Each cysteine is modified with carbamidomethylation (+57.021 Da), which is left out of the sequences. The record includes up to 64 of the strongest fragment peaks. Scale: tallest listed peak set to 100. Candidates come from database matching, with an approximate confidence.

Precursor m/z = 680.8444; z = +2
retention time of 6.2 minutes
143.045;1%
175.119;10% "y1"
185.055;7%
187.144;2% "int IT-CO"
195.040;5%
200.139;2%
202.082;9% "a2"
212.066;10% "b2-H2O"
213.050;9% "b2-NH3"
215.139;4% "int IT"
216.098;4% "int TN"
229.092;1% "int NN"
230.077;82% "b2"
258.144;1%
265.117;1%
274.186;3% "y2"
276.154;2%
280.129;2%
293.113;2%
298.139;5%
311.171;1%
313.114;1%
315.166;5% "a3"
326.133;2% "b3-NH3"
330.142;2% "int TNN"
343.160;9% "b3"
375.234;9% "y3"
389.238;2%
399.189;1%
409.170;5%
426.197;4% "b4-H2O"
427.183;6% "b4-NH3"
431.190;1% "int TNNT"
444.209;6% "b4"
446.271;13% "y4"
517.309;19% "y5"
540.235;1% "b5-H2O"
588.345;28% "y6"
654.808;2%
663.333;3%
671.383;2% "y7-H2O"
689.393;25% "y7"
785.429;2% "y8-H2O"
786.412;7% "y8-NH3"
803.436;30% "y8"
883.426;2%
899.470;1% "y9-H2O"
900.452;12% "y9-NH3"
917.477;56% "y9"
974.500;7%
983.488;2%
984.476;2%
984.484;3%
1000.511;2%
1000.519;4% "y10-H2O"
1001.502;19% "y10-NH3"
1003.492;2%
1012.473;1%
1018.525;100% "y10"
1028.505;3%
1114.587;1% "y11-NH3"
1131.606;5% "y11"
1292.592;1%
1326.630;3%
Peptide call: DNITNNTAAATVR
Confidence: confident, 99%
Mods: none; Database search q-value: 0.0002; Measured neutral mass: 1359.674 Da; Stretches of unproven order: D1-N2

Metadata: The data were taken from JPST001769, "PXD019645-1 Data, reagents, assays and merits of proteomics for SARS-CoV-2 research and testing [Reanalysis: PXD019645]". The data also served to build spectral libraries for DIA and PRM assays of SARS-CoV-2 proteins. Digest: trypsin. Acquired on Orbitrap Fusion Lumos.